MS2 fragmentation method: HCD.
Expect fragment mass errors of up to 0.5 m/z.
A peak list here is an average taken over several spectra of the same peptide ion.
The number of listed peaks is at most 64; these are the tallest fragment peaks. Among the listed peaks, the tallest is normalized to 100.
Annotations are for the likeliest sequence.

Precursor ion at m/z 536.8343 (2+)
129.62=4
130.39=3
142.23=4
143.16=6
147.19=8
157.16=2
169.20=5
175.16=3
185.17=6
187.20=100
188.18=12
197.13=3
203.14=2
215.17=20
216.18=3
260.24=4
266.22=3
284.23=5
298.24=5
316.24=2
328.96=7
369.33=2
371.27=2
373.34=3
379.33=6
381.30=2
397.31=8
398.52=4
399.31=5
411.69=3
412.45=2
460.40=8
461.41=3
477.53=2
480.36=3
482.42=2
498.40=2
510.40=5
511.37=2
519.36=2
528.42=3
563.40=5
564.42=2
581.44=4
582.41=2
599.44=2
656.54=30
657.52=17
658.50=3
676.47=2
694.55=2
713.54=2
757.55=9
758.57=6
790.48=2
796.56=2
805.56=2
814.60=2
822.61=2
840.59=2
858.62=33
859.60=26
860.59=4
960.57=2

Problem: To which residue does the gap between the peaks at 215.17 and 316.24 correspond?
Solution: Gap 101.07: threonine (T), residue mass 101.05.

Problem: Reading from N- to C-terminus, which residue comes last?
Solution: Lysine (K)

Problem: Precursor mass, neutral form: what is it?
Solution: Using (m/z − 1.00728) × 2, the mass is 1071.654 Da.

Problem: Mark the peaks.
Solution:
- y1, 147.19
- a2, 187.20
- b2-H2O, 197.13
- b2, 215.17
- y2, 260.24
- b3-H2O, 298.24
- b3, 316.24
- y3, 373.34
- y7++, 379.33
- b4-H2O, 399.31
- y4, 460.40
- y4 iso1, 461.41
- y6, 656.54
- y6 iso1, 657.52
- y7, 757.55
- y8-H2O, 840.59
- y8, 858.62

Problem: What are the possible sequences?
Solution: TLTTPVSLIK [near certain]

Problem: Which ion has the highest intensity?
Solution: The signal at m/z 187.20 corresponds to a2, namely the first 2 residues (TL), charge 1+, minus CO.

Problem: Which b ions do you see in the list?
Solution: b2 and b3.